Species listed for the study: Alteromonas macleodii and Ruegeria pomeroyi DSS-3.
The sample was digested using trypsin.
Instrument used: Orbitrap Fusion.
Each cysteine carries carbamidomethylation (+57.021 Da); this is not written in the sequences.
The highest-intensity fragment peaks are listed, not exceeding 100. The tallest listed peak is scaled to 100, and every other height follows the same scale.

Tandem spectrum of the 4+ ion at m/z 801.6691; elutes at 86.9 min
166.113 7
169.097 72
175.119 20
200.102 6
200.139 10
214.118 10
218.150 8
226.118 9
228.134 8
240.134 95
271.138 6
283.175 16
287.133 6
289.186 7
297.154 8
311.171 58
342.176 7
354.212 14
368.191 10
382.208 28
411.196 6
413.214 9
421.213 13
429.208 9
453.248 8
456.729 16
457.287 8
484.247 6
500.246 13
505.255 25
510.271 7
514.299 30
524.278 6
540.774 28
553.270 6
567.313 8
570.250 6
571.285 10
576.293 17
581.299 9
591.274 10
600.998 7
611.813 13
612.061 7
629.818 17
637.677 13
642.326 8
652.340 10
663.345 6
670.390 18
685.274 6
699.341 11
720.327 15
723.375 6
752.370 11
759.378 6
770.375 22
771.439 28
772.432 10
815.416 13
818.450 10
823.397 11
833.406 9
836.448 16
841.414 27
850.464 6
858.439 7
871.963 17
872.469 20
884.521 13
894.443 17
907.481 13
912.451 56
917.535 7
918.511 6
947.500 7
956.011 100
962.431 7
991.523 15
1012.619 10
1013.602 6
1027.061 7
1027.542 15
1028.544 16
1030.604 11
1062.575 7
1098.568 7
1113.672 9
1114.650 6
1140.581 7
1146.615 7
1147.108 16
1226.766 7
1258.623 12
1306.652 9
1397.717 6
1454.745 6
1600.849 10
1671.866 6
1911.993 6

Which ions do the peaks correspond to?
m/z 218.15: y2 +AK
m/z 289.19: y3 +A
m/z 514.30: y6 +GPA
m/z 670.39: y8 +GV
m/z 771.44: y9 +T
m/z 884.52: y10 +I
m/z 1012.62: y11 +K
m/z 1113.67: y12 +T
m/z 1226.77: y13 +L
m/z 772.43: y16 2+ +SDD
m/z 1600.85: y17 +G
m/z 1671.87: y18 +A
m/z 836.45: y18 2+
m/z 871.96: y19 2+ +A
m/z 907.48: y20 2+ +A
m/z 956.01: y21 2+ +P
m/z 637.68: y21 3+
m/z 991.52: y22 2+ +A
m/z 1027.06: y23 2+ +A
m/z 1062.58: y24 2+ +A
m/z 1146.62: y26 2+ +PA
m/z 429.21: b5
m/z 500.25: b6 +A
m/z 571.29: b7 +A
m/z 642.33: b8 +A
m/z 699.34: b9 +G
m/z 770.38: b10 +A
m/z 841.41: b11 +A
m/z 912.45: b12 +A
m/z 200.14: y2-H2O
m/z 947.50: y21-NH3 2+
m/z 226.12: b3-H2O
m/z 411.20: b5-H2O
m/z 553.27: b7-H2O
m/z 752.37: b10-H2O
m/z 823.40: b11-H2O
m/z 894.44: b12-H2O
m/z 1258.62: b30-H2O 2+
m/z 169.10: internal-AP
m/z 200.10: internal-QA
m/z 214.12: internal-AAA
m/z 240.13: internal-AAP
m/z 271.14: internal-QAA
m/z 287.13: internal-TGQ
m/z 297.15: internal-GPAA
m/z 311.17: internal-AAAP
m/z 342.18: internal-QAAA
m/z 368.19: internal-PAAAG
m/z 382.21: internal-PAAAA
m/z 872.47: y19 2+ iso1
m/z 1147.11: y26 2+ iso1

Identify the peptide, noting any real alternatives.
AATGQAAAGAAAPAAAAPAAAGSDDLTKITGVGPAAAK (confident, 99%)

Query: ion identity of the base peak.
m/z 956.011 = y21 2+; the last 21 residues (PAAAGSDDLTKITGVGPAAAK), charge 2+.

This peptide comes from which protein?
Large ribosomal subunit protein bL21 (rplU, Q5LRY0, Ruegeria pomeroyi), residues 113 to 150.